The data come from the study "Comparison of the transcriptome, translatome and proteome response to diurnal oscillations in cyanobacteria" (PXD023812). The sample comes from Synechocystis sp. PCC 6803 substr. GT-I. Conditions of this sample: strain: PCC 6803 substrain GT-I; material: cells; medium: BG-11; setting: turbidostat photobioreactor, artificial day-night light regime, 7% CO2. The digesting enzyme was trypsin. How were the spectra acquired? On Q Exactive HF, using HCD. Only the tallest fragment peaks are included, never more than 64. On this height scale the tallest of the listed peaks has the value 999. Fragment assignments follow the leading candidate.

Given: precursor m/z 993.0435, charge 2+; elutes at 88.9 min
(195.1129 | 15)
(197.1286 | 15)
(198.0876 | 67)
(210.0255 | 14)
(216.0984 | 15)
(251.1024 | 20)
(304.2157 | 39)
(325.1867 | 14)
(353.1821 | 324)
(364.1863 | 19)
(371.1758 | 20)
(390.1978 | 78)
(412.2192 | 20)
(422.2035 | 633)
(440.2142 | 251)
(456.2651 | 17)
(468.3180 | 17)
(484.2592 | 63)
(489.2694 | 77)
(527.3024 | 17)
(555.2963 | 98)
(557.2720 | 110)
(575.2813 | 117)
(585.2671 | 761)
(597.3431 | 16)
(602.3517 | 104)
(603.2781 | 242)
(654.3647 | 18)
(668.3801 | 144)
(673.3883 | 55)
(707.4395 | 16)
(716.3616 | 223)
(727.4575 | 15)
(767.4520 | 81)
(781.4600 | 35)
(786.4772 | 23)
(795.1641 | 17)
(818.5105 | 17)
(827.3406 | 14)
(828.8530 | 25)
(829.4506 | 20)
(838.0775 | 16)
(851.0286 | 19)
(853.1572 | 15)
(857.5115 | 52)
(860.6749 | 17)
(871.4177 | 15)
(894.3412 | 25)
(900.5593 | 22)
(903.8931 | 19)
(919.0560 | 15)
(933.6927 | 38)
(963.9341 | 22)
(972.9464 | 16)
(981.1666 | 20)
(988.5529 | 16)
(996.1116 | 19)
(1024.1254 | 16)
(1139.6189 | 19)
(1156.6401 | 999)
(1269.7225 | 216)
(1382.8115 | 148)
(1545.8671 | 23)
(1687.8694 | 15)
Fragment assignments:
197.1286 a2
198.0876 QS-H2O internal
216.0984 QS internal
251.1024 SY internal
325.1867 a3
353.1821 b3
364.1863 SYL internal
371.1758 PAMA internal
390.1978 y3
412.2192 a4
422.2035 b4-H2O
440.2142 b4
484.2592 PAMAL internal
489.2694 y4
555.2963 PAMALA internal
575.2813 a5
585.2671 b5-H2O
602.3517 y5
603.2781 b5
673.3883 y6
716.3616 b6
786.4772 y7
829.4506 b7
857.5115 y8
988.5529 y9
1139.6189 y11-NH3
1156.6401 y11
1269.7225 y12
1382.8115 y13
1545.8671 y14
Candidates, best first:
1. (pyro)-QLQSYLLPAMALALVNEK (99%)
Monoisotopic mass: 1984.0703 Da
Error: +1.1 ppm
Matched intensity: 84%
Neutral mass: 1984.072 Da